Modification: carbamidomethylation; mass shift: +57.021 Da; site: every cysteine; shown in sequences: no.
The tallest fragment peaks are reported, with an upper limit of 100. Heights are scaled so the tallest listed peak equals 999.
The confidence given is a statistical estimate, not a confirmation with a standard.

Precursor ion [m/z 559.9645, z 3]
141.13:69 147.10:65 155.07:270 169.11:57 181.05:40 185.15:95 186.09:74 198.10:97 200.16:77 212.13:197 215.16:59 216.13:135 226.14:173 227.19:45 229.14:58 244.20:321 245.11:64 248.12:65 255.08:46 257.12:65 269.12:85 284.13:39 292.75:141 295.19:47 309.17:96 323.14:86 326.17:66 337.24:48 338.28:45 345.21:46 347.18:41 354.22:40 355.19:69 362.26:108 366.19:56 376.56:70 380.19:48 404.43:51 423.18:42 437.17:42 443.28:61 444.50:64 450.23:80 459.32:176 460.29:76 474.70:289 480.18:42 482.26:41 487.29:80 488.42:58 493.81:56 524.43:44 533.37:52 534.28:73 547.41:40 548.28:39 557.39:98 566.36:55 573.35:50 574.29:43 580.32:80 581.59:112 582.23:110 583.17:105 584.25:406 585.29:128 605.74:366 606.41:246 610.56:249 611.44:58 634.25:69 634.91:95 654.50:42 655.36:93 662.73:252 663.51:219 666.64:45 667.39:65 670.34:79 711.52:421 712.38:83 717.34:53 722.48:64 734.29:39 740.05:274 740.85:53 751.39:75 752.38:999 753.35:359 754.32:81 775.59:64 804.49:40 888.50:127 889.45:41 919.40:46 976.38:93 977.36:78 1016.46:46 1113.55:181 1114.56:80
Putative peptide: AGAGPGGPPQK[Label:13C(6)15N(2)]PAPSSQR[Label:13C(6)15N(4)], confident
Mods: a heavy SILAC label on K11 and a heavy SILAC label on R18
Molecular formula: C58[13C]12H114N18[15N]6O23
Calculated mass: 1676.8713 Da
Matched intensity: 47%
Source protein: U3 small nucleolar RNA-associated protein 18 homolog (UTP18, Q9Y5J1)
Residues: 31-48
Taxon: Homo sapiens
Measured neutral mass: 1676.872 Da
Order not fixed by the main ion series: A1-G2, S15-Q17
Fragment ions:
y7: 752.38
y14^2: 711.52
y5: 584.25
y11^2: 605.74
y7 M+1: 753.35
y4^2: 244.20
y14^3: 474.70
y15^2: 740.05
y13^2: 662.73
y10: 1113.55
y5^2: 292.75
y5 M+1: 585.29
y8: 888.50
y10^2: 557.39
y1: 185.15
y6: 655.36
b7-18: 450.23
y4: 487.29
y10 M+1: 1114.56
b3: 200.16
b4: 257.12
y16^2: 775.59
y2-18: 295.19
y9: 1016.46
y8 M+1: 889.45
b5: 354.22

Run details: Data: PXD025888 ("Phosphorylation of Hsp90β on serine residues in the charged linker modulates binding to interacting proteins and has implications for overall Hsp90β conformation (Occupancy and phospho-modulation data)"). Organism of origin: Homo sapiens. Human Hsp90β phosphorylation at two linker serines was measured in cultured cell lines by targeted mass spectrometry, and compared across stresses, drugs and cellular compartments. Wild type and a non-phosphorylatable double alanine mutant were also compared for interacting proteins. Acquisition instrument: Orbitrap Fusion. Fragments were measured at unit resolution, so match them within 0.5 m/z.